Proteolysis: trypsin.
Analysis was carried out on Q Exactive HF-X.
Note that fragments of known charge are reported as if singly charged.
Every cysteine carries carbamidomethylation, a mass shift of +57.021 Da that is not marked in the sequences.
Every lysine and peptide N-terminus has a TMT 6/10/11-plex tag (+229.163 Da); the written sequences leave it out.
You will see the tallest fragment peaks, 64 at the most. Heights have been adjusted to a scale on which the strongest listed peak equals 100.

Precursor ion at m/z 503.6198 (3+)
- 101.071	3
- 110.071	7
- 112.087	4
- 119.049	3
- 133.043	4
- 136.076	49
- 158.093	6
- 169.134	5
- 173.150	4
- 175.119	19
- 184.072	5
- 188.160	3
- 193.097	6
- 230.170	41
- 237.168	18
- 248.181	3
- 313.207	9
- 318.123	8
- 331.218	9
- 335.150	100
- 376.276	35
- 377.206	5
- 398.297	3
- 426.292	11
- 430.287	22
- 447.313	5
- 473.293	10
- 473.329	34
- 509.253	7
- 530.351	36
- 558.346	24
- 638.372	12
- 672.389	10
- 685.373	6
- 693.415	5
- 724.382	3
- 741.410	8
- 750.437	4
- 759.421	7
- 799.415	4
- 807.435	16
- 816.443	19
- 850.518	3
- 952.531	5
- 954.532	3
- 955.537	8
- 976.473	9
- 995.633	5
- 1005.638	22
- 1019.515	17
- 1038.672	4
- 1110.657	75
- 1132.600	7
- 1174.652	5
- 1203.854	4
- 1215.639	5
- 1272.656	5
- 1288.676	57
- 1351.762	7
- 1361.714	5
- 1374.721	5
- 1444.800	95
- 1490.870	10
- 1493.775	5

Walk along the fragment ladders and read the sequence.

The precursor, m/z 503.6198 with charge state 3+, has neutral mass 1507.838 Da.

y ions, from the C-terminus, starting at water plus a proton (19.018):
y1 376.276: +357.258 = K(+229.16)
y2 473.329: +97.053 = P
y3 530.351: +57.022 = G
y4 693.415: +163.064 = Y
y5 750.437: +57.022 = G
Spacing between the final y ion and MH+: 758.41 = a gap that this step does not resolve

In the b series, reading runs from the N-terminus and begins at a proton (1.007):
b1 331.218: +330.211 = T with the terminal +229.16
b2 430.287: +99.069 = V
b3 558.346: +128.059 = Q
b4 672.389: +114.043 = N
b5 759.421: +87.032 = S
b6 816.443: +57.022 = G

The match is the peptide TVQNSGYGPK. Its calculated mass is 1507.840 Da.

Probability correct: 99%
Identified fragments:
m/z 136.076: immonium Y
m/z 230.170: whole tag
m/z 530.351: y3
m/z 376.276: y1
m/z 473.329: y2
m/z 558.346: b3
m/z 430.287: b2
m/z 816.443: b6
m/z 237.168: y2 2+
m/z 672.389: b4
m/z 331.218: b1
m/z 741.410: b5-H2O
m/z 759.421: b5
m/z 693.415: y4
m/z 750.437: y5
m/z 799.415: b6-NH3
m/z 101.071: immonium Q